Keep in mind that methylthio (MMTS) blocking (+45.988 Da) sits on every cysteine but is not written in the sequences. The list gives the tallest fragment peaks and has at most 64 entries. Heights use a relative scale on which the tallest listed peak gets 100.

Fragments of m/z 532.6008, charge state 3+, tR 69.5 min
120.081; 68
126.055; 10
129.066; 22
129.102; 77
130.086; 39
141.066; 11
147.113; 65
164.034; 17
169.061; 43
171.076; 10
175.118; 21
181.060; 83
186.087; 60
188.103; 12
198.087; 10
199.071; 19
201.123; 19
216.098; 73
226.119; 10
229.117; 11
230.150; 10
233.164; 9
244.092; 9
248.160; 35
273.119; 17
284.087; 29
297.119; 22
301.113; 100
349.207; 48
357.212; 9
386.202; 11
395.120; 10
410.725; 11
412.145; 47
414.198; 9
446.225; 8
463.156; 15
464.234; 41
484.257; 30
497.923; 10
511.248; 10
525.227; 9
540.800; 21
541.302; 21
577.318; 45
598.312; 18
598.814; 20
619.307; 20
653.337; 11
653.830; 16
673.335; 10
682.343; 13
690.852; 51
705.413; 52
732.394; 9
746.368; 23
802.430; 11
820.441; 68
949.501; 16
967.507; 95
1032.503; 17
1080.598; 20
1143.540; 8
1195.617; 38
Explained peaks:
y1 147.113
y2 248.160
y3 349.207
y4 464.234
y5 577.318
y6 705.413
y7 820.441
y7^2 410.725
y8 967.507
y8^2 484.257
y9 1080.598
y9^2 540.800
y10 1195.617
y10^2 598.312
y12^2 690.852
b2 216.098
b3 273.119
y1-H2O 129.102
y1-NH3 130.086
y2-H2O 230.150
y4-H2O 446.225
y7-H2O 802.430
y8-H2O 949.501
y11-H2O^2 653.337
y11-NH3^2 653.830
y12-NH3^2 682.343
y13-NH3^2 746.368
b2-H2O 198.087
b2-NH3 199.071
a2 188.103
QG internal 186.087
DL-CO internal 201.123
DL internal 229.117
QD internal 244.092
GQD internal 301.113
DKL internal 357.212
GQDL internal 414.198
immonium F 120.081
y9^2 13C 541.302
y10^2 13C 598.814
Proposed peptide: SQGQDLFDKLDTTK (very strong, 99%)
Formula: C68H110N18O26
Calculated monoisotopic mass: 1594.7839 Da
Share of listed intensity explained: 74%
Protein: DNA topoisomerase I (AXG93_1247s1150, A0A176WPS1)
Location: 814-827
Taxon: Marchantia polymorpha

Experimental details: The origin of the sample is Marchantia polymorpha. Peptides were generated by digestion with trypsin. Instrument: Orbitrap Exploris 480; fragmentation: HCD.